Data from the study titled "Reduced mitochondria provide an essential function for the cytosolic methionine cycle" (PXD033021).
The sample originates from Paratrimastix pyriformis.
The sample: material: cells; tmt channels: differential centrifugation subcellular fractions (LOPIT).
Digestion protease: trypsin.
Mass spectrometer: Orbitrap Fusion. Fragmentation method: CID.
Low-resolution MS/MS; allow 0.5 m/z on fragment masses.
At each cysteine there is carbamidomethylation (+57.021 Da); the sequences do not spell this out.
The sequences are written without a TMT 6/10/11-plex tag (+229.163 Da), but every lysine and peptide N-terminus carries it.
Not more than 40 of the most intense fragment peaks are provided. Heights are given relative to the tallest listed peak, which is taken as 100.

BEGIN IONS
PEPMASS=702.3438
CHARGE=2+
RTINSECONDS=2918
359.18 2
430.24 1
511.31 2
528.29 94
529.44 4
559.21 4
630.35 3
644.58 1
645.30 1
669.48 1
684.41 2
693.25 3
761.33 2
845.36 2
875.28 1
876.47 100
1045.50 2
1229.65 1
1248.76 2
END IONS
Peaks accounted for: [(359.18, "b1"), (430.24, "b2"), (511.31, "y4-NH3"), (528.29, "y4"), (529.44, "y4 13C"), (559.21, "b3"), (630.35, "b4"), (693.25, "precursor-H2O++"), (761.33, "b5"), (845.36, "y7"), (876.47, "b6"), (1229.65, "b9")]
Rank 1: EAEAMDPQQR - 99%
Elemental formula: C54[13C]4H95N16[15N]O21S
Intensity explained: 96%
Backbone bonds with an ion: 7 of 9
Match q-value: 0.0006
Protein match: Narbonolide/10-deoxymethynolide synthase PikA1 (PAPYR_8948, A0ABQ8U9J5)
Residues: 13730-13739
Species: Paratrimastix pyriformis
Neutral mass: 1402.673 Da